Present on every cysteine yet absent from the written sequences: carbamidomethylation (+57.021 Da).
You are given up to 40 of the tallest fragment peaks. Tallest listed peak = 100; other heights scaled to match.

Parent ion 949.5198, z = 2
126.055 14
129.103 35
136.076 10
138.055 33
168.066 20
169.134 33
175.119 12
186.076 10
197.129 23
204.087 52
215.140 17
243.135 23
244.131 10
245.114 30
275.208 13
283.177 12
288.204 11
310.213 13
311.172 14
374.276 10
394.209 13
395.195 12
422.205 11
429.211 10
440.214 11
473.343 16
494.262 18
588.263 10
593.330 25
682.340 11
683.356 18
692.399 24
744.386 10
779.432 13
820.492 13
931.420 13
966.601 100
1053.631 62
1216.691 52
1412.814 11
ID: LEEGGPVYSPPAEVVVKK (90%)
From protein: Mitochondrial proton/calcium exchanger protein (LETM1, O95202)
Organism: Homo sapiens
What each peak is: 129.103 y(1)-18 | 136.076 imm(Y) | 215.140 a(2) | 243.135 b(2) | 275.208 y(2) | 311.172 int GGPV | 374.276 y(3) | 395.195 int PPAE | 473.343 y(4) | 494.262 int PPAEV | 593.330 int PPAEVV | 682.340 b(7) | 966.601 y(9) | 1053.631 y(10) | 1216.691 y(11) | 1412.814 y(13)

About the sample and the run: Species of origin: Homo sapiens. Experimental condition: material: kidney tissue; method: LC-MS/MS, Q Exactive HF. Digestion was done with trypsin. These are HCD spectra.